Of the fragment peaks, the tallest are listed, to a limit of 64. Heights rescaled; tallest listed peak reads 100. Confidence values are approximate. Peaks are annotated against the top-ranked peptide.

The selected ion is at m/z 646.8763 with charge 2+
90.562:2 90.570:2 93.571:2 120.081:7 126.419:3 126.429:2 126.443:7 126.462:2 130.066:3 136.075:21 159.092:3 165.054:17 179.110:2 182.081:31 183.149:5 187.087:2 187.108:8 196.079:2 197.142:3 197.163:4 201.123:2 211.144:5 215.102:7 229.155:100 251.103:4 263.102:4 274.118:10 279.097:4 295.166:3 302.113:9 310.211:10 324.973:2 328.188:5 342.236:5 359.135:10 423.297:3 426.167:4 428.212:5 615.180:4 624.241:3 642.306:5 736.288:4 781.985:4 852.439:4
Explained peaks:
229.16: y2
342.24: y3
215.10: b2
328.19: b3
642.31: b6
852.44: b8
211.14: y2-H2O
423.30: y4-H2O
187.11: a2
310.21: int(PIV)
428.21: int(LGQE)
Potential peptides: {"DVLGQEPIVLPL": "secure, 99%"}
Elemental formula: C60H101N13O18 | Calculated monoisotopic mass: 1291.7388 Da | Intensity explained: 46% | Species: Sordaria macrospora | Precursor neutral mass: 1291.738 Da | Specificity: one end was not made by the enzyme

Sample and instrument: The sample derives from Sordaria macrospora. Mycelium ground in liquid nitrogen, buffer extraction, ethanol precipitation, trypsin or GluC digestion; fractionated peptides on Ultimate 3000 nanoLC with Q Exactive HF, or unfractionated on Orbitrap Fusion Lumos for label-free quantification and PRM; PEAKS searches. Recorded for this sample: strain: R19027 (wild type); genotype: wild type; genome: PRJNA391581; material: mycelium; time: 7 days; medium: BMM liquid medium; method: trypsin digestion, pH 8. The digest was prepared with trypsin.